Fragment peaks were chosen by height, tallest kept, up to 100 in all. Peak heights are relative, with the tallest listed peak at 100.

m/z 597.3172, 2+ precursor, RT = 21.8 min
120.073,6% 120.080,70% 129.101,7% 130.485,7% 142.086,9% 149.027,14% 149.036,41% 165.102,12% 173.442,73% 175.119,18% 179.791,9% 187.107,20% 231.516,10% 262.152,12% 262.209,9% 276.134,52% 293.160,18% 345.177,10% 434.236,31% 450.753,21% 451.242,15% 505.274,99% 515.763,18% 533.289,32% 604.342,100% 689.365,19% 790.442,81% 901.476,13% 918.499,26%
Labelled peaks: 175.12 y1 +R, 262.15 y2 +S, 434.24 y4 +AT, 505.27 y5 +A, 604.34 y6 +V, 790.44 y7 +K(+58.01), 918.50 y8 +Q, 533.29 y9++ +F, 276.13 b3 +GAF, 689.37 b6 +QK(+58.01)V, 901.48 y8-NH3, 450.75 y8-H2O++, 451.24 y8-NH3++, 120.08 imm F
Match: GAFQK(+58.01)VAATSR - moderate

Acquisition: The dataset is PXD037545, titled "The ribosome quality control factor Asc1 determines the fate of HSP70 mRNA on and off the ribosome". Species sampled: Saccharomyces cerevisiae. Recorded for this sample: strain: BY4741; material: cell lysate; genotype: Asc1-3xFLAG tagged; treatment: heat shock 42°C; time: 1 h; medium: YPD; extract: anti-FLAG immunoprecipitation. The proteins were cleaved with trypsin. Instrument: Orbitrap Fusion.